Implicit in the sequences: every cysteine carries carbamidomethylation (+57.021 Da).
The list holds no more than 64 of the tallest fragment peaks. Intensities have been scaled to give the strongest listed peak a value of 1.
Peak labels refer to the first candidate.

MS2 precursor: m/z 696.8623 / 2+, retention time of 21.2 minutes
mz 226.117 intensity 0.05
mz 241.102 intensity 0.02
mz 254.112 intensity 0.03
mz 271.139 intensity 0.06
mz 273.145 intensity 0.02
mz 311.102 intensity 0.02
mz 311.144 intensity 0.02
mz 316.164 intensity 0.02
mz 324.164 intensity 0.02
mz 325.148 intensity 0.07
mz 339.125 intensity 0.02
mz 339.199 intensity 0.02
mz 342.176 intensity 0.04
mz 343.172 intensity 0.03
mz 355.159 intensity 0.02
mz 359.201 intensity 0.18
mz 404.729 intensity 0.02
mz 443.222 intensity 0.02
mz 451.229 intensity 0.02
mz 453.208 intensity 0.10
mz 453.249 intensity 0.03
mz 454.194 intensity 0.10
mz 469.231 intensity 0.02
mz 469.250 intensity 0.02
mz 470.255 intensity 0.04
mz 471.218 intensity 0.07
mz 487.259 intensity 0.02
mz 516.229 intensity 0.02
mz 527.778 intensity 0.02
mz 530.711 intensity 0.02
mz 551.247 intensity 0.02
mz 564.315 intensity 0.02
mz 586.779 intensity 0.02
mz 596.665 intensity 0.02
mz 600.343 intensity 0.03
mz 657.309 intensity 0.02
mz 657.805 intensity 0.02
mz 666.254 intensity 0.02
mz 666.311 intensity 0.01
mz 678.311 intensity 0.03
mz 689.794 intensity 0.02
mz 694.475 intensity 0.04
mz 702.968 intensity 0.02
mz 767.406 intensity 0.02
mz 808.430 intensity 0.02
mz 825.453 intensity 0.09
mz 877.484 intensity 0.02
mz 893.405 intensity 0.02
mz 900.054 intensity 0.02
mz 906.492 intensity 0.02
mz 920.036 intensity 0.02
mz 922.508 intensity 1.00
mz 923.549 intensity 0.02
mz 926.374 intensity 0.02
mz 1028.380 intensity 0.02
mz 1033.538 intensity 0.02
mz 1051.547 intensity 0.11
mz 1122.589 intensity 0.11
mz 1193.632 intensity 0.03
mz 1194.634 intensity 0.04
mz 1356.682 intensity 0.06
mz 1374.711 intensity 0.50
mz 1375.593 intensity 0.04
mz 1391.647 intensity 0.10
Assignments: 226.117 [int. PQ], 254.112 [b(3)-NH3], 271.139 [b(3)], 324.164 [b(4)-H2O], 325.148 [b(4)-NH3], 339.199 [int. QPI], 342.176 [b(4)], 355.159 [int. EPQ], 359.201 [y(3)], 443.222 [a(5)], 453.208 [b(5)-H2O], 453.249 [y(8)-NH3++], 454.194 [b(5)-NH3], 469.250 [y(4)-H2O], 471.218 [b(5)], 487.259 [y(4)], 551.247 [b(6)-NH3], 564.315 [int. PQPIQ], 600.343 [y(5)], 678.311 [b(7)-H2O], 808.430 [y(7)-NH3], 825.453 [y(7)], 922.508 [y(8)], 1033.538 [y(9)-H2O], 1051.547 [y(9)], 1122.589 [y(10)], 1193.632 [y(11)], 1194.634 [y(11) 13C]
Leading candidate: QAAAEPQPIQPSR
Conf.: 99%
Modifications: none | Elemental formula: C59H97N19O20 | Calculated monoisotopic mass: 1391.7157 Da | Error: -4.1 ppm | Protein: Zona pellucida glycoprotein 3b (zp3b, A0A8C1PK79) | Precursor neutral mass: 1391.710 Da | Stretches of unproven order: Q1-A2, Q7-P8, P11-R13

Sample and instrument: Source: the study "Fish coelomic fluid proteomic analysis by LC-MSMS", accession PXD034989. enzyme=trypsin. Data acquired on timsTOF Pro.